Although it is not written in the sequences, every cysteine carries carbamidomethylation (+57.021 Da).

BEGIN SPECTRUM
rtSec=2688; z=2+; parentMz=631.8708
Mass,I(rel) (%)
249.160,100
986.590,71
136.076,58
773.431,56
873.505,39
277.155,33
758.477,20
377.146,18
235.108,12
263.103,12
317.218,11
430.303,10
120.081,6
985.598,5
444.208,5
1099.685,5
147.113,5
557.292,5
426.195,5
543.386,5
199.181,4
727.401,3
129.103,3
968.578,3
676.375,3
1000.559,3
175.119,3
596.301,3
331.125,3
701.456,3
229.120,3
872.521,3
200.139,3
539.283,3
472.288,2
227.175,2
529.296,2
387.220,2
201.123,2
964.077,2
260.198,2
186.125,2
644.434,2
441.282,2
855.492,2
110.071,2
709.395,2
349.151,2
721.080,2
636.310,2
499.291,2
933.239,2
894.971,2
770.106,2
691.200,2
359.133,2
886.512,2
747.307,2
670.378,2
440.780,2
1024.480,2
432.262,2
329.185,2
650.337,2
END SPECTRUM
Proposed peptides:
1. YILN[Deamidated]GGTLLGLK (prob. 0.99)
PTMs: deamidation on N4
Formula: C59H99N13O17
Calculated monoisotopic mass: 1261.7282 Da
Precursor error: -0.9 ppm
Explained intensity: 66%
Cleavages seen: 10 of 11
Protein: Alpha-2-macroglobulin (A2M, P01023)
Residues: 480-491
Taxon: Homo sapiens
Order not shown by the fragments: Y1-I2
Ion assignments: 249.160 a2, 986.590 y10, 136.076 immonium Y, 873.505 y9, 277.155 b2, 758.477 y8, 317.218 y3, 430.303 y4, 147.113 y1, 543.386 y5, 199.181 int. IL-28, 129.103 y1-18, 968.578 y10-18, 331.125 int. N[Deamidated]GGT, 701.456 y7, 229.120 int. LN[Deamidated], 227.175 int. IL, 201.123 int. LN[Deamidated]-28, 260.198 y2, 644.434 y6, 855.492 y9-18

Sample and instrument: In terms of species, the sample is from Homo sapiens. Peptides were fragmented with HCD.